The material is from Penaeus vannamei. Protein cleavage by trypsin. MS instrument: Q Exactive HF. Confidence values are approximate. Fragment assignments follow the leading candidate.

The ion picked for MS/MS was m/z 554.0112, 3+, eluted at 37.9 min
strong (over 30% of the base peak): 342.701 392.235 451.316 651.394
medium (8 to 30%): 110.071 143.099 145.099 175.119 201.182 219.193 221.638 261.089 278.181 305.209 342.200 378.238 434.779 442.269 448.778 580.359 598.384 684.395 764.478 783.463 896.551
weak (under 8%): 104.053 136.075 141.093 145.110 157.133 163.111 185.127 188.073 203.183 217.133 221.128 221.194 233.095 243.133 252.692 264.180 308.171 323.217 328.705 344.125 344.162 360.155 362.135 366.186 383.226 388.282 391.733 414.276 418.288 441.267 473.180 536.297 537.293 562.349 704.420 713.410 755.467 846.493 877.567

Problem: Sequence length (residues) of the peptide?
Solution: Residue count: 9.

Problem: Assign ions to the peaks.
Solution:
m/z 451.316: y1
m/z 580.359: y2
m/z 651.394: y3
m/z 764.478: y4
m/z 877.567: y5
m/z 442.269: b1
m/z 221.638: b1(2+)
m/z 278.181: b2(2+)
m/z 684.395: b3
m/z 342.701: b3(2+)
m/z 783.463: b4
m/z 392.235: b4(2+)
m/z 896.551: b5
m/z 448.778: b5(2+)
m/z 562.349: y2-18
m/z 383.226: b4-18(2+)
m/z 414.276: a1
m/z 755.467: a4
m/z 157.133: int(LA-28)
m/z 185.127: int(LA)
m/z 243.133: int(IE)
m/z 342.200: int(IEV)
m/z 110.071: imm(H)
m/z 305.209: cleaved tag

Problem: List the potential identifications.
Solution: [iTRAQ8plex]-HIEVILAEK[iTRAQ8plex] [99%]

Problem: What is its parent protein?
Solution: Large ribosomal subunit protein uL22 (C7M84_005505, A0A423THI6), residues 145 to 153.